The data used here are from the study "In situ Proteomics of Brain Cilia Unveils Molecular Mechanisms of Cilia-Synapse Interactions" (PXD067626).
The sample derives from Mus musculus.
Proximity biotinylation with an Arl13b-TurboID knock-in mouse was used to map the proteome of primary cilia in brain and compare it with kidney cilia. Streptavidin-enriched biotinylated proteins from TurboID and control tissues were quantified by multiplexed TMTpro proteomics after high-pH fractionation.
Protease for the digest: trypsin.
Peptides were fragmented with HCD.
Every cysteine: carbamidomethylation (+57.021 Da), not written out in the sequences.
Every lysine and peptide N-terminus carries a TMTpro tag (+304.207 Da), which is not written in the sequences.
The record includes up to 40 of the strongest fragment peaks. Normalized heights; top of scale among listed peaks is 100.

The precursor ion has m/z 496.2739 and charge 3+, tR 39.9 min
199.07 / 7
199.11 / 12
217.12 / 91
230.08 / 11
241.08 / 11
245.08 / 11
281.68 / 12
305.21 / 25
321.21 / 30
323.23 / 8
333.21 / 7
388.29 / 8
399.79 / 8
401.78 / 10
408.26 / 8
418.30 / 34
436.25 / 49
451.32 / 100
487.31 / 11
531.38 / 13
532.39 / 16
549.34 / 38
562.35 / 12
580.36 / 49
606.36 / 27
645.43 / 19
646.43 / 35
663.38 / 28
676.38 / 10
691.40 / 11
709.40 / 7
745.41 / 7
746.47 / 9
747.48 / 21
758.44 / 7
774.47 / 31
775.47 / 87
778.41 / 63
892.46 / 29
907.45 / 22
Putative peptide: MLGGDEEK (confidence 99%)
Mods: only the fixed ones; Calculated monoisotopic mass: 1485.7994 Da; Mass error: +0.3 ppm; Explained intensity: 47%; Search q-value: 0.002; Protein match: Complexin-1 (Cplx1, P63040); Protein positions: 19-26; Measured neutral mass: 1485.800 Da
Fragment matches:
230.08 GGD internal
245.08 DE internal
281.68 y2-H2O++
305.21 intact tag
408.26 a1
436.25 b1
451.32 y1
549.34 b2
562.35 y2-H2O
580.36 y2
606.36 b3
663.38 b4
691.40 y3-H2O
709.40 y3
778.41 b5
907.45 b6